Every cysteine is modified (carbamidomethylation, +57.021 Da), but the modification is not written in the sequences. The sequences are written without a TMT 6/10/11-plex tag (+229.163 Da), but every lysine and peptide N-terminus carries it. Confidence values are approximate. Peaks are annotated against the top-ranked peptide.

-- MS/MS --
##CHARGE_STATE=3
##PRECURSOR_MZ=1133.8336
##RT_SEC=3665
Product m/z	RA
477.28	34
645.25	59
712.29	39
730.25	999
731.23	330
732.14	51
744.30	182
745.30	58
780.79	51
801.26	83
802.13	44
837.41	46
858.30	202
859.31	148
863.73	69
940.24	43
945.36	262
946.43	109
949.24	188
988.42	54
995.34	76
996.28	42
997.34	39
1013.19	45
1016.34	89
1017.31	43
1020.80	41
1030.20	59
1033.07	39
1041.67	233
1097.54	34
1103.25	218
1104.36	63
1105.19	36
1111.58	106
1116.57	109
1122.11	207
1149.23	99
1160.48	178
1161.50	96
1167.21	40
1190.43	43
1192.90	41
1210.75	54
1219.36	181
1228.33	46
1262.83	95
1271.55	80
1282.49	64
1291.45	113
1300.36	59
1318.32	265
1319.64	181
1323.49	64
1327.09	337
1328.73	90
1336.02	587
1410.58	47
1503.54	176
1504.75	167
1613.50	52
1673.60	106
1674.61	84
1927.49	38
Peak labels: [(477.28, "b2"), (645.25, "b4"), (712.29, "y6-H2O"), (730.25, "y6"), (731.23, "y6+i"), (744.30, "b5"), (745.30, "b5+i"), (780.79, "b13^2"), (801.26, "y7"), (802.13, "y7+i"), (858.30, "y8"), (863.73, "y17^2"), (945.36, "y9"), (946.43, "y9+i"), (949.24, "y19^2"), (988.42, "b7"), (995.34, "b17^2"), (1016.34, "y10"), (1017.31, "y10+i"), (1041.67, "y21^2"), (1103.25, "b8 or y11"), (1111.58, "b19-H2O^2"), (1149.23, "y23^2 or b20^2"), (1160.48, "y12"), (1161.50, "y12+i"), (1190.43, "b9"), (1192.90, "b21^2"), (1271.55, "b23^2"), (1291.45, "b24-H2O^2 or b24-NH3^2"), (1319.64, "y26-H2O^2"), (1323.49, "y13"), (1328.73, "y26^2"), (1336.02, "b25^2"), (1410.58, "y14"), (1503.54, "b12"), (1673.60, "b14"), (1674.61, "b14+i")]
Rank 1: CSPAVDEDSQGQGLNDSSYGSASGAPSQQDR (secure)
Error: +1.0 ppm
Share of listed intensity explained: 70%
Bonds covered: 17 of 30
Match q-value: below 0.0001
Protein match: Phosphatidylinositol 3,4,5-trisphosphate-dependent Rac exchanger 1 protein (Prex1, Q69ZK0)
Protein positions: 1021-1051
Protein's organism: Mus musculus

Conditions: Source species: Mus musculus. The digestion used trypsin. Peptide fragmentation: CID. Fragment tolerance: 0.5 m/z.